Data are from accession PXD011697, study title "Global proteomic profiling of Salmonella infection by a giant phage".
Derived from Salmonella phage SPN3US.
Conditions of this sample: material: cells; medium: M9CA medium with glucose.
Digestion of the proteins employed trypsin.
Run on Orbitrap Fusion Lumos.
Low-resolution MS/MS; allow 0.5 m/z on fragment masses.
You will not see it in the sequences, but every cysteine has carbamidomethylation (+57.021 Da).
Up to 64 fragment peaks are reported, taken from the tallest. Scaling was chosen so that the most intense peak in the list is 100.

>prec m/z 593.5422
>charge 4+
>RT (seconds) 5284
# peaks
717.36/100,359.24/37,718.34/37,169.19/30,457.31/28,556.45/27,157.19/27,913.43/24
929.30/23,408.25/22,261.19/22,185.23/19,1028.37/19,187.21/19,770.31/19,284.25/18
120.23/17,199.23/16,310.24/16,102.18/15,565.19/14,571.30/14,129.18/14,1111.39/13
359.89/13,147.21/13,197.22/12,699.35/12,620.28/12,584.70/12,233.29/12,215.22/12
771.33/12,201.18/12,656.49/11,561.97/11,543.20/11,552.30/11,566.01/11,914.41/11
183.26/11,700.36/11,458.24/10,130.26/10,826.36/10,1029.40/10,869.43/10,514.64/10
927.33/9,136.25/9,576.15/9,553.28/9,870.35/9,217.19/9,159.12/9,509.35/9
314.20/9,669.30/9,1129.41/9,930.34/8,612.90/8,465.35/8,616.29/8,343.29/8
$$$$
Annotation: 147.21: y1+ | 310.24: y2+ | 457.31: y3+ | 620.28: y4+ | 717.36: y5+ | 359.24: y5++ | 913.43: y7+ | 185.23: b2+ | 552.30: b5+ | 929.30: b8+ | 465.35: b8++ | 1028.37: b9+ | 129.18: y1-H2O+ | 699.35: y5-H2O+ | 656.49: b12-H2O++ | 157.19: a2+ | 565.19: b10++ or y9++ | 612.90: b11-H2O++ or y10-H2O++ | 1129.41: y9+ or b10+ | 120.23: Imm-F | 136.25: Imm-Y | 458.24: y3+ 13C | 718.34: y5+ 13C | 914.41: y7+ 13C | 930.34: b8+ 13C | 1029.40: b9+ 13C
Rank 1: ALDDHTFEVTLSEPVPYFYK
ID confidence: secure, 99%
Alternatives: none found
Chemical formula: C112H159N23O34
Error: -1.0 ppm
Share of listed intensity explained: 51%
Bonds covered: 10 of 19
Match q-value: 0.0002
Residues the ladder does not order: A1-L2, D3-H5, T6-E8, T10-E13, P14-V15